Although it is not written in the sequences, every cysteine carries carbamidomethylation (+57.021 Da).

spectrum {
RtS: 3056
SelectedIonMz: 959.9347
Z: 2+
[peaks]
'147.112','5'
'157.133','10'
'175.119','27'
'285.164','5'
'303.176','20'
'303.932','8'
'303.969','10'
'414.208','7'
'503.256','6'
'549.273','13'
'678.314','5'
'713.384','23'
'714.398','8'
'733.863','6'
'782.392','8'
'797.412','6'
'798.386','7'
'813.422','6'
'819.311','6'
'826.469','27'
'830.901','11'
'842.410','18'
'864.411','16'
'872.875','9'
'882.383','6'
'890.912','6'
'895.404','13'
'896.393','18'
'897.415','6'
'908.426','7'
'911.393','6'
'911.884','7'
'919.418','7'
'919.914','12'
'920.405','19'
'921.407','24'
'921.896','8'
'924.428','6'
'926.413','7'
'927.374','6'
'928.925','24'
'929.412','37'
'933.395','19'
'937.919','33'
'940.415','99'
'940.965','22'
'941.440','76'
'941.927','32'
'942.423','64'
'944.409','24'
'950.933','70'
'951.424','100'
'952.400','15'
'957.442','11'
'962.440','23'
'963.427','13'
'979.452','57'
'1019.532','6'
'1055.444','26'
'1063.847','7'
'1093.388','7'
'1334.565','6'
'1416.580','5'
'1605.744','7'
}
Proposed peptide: AYTGREFDDLPLAEQR with a calcium ion in place of two protons (+37.947 Da); the site is not settled, probability 0.90
From protein: Sarcoplasmic/endoplasmic reticulum calcium ATPase 1 (Atp2a1, Q8R429); Residues: 652-667; Neutral mass: 1917.855 Da
Annotation: {"y1": 175.119, "y2-H2O": 285.164, "y2": 303.176, "y3-H2O": 414.208, "y4": 503.256, "b5": 549.273, "b6": 678.314, "y6": 713.384, "y7": 826.469, "b15++": 872.875, "y15++": 924.428, "b8": 940.415, "p-H2O++": 950.933, "p-NH3++": 951.424, "y8-NH3": 962.440, "y8": 979.452, "b9": 1093.388}

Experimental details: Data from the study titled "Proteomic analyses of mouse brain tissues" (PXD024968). Origin (species): Mus musculus. Peptides were produced with trypsin as the protease. The instrument in this experiment was Q Exactive HF; ions were fragmented by HCD.